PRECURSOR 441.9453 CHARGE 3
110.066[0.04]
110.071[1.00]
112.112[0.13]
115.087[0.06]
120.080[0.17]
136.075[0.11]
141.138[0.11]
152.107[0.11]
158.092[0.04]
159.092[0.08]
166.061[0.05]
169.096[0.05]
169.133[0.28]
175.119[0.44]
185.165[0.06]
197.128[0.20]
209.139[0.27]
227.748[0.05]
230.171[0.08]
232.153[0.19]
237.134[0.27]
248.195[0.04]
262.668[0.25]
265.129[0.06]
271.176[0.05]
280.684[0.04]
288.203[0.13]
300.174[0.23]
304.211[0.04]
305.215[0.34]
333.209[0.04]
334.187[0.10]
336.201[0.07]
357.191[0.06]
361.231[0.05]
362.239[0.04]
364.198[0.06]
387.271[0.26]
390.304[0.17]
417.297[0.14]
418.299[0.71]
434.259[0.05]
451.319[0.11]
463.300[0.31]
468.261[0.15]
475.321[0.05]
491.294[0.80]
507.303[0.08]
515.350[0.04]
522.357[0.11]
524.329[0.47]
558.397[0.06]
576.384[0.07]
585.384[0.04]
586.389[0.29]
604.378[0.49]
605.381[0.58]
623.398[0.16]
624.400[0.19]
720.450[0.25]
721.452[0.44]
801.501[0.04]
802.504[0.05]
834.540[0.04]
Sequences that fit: {"[TMTpro]-WLPVHVLR": "99%"}
Monoisotopic mass: 1322.8148 Da
Share of listed intensity explained: 56%
Backbone bonds with an ion: 7 of 7
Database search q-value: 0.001
Taxon: Homo sapiens
Order not fixed by the main ion series: none
Ions assigned: {"y1": 175.119, "y2": 288.203, "y3": 387.271, "y4": 524.329, "y4++": 262.668, "y5": 623.398, "y6": 720.450, "b1": 491.294, "b2": 604.378, "y1-NH3": 158.092, "y2-NH3": 271.176, "y4-NH3": 507.303, "a1": 463.300, "a2": 576.384, "int PV-CO": 169.133, "int PV": 197.128, "int VH-CO": 209.139, "int VH": 237.134, "int PVH": 334.187, "int VHV": 336.201, "imm H": 110.071, "imm W": 159.092, "cleaved tag": 305.215}

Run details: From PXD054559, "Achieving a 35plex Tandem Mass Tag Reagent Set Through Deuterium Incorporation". The sample was obtained from Homo sapiens. Experimental condition: material: cells. The digestion used trypsin. Fragmentation technique: HCD.